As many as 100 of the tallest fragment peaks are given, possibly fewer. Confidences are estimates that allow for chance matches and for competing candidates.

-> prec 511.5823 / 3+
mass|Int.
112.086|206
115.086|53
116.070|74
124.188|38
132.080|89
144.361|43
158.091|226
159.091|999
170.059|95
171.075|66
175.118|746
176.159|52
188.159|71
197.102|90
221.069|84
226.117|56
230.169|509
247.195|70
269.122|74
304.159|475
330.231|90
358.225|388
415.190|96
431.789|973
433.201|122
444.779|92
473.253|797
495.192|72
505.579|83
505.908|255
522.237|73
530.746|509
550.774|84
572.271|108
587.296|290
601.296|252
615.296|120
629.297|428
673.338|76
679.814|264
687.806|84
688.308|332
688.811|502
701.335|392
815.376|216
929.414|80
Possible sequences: {"[TMT6plex]-QDNNWGREER": 0.99}
Modified residues: a TMT 6/10/11-plex tag on the N-terminus
Chemical formula: C60[13C]4H98N21[15N]O22
Calculated monoisotopic mass: 1531.7331 Da
Precursor error: -5.2 ppm
Peak identities:
imm R-NH3	112.086
y1-NH3	158.091
imm W	159.091
y1	175.118
intact tag	230.169
y2	304.159
a1	330.231
b1	358.225
y3-H2O	415.190
y3	433.201
b2	473.253
precursor-H2O+++	505.579
precursor-NH3+++	505.908
y8-NH3++	522.237
y8++	530.746
b7++	550.774
y4-NH3	572.271
b3	587.296
b8++	615.296
y5-NH3	629.297
a4	673.338
b9++	679.814
b4	701.335
y6-NH3	815.376
y7-NH3	929.414

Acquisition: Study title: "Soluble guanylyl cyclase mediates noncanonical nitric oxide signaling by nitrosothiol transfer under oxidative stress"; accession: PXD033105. Species listed for the study: Mus musculus and Rattus norvegicus. Digestion: trypsin. Mass spectrometer used: Q Exactive HF.